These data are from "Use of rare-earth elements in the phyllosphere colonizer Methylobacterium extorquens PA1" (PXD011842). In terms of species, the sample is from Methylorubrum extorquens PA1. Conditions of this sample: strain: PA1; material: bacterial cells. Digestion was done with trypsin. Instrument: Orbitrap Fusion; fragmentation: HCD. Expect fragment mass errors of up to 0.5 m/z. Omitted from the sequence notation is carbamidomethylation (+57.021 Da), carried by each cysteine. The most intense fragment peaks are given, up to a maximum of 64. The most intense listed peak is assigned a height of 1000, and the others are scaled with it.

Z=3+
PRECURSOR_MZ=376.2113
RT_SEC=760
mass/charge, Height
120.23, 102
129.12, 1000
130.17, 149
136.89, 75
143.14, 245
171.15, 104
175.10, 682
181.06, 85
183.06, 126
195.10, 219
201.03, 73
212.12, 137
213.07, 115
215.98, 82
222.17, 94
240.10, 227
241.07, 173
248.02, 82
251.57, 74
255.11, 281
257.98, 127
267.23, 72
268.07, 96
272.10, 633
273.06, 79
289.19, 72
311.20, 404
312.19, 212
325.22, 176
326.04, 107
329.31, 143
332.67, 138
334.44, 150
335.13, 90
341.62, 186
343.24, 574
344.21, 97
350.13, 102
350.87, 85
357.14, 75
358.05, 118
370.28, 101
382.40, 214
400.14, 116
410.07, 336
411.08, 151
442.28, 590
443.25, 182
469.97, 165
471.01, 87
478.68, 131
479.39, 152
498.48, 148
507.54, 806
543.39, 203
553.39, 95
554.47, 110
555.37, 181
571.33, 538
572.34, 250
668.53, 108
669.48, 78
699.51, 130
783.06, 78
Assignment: QEAVKEVAPR - high
Mods: none | Error: -1.9 ppm | Matched intensity: 39% | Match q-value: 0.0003 | Protein: 4-hydroxy-3-methylbut-2-enyl diphosphate reductase (ispH, A0A1P8QTY5) | Residues: 229-238 | Neutral mass: 1125.612 Da
Explained peaks: 136.89 = y2++, 175.10 = y1, 240.10 = b2-H2O, 255.11 = y2-NH3, 267.23 = y7+++, 272.10 = y2, 311.20 = b3-H2O, 325.22 = y3-H2O, 343.24 = y3, 350.13 = y6++, 370.28 = precursor-H2O+++, 442.28 = y4, 443.25 = y4 13C, 571.33 = y5, 572.34 = y5 13C, 699.51 = y6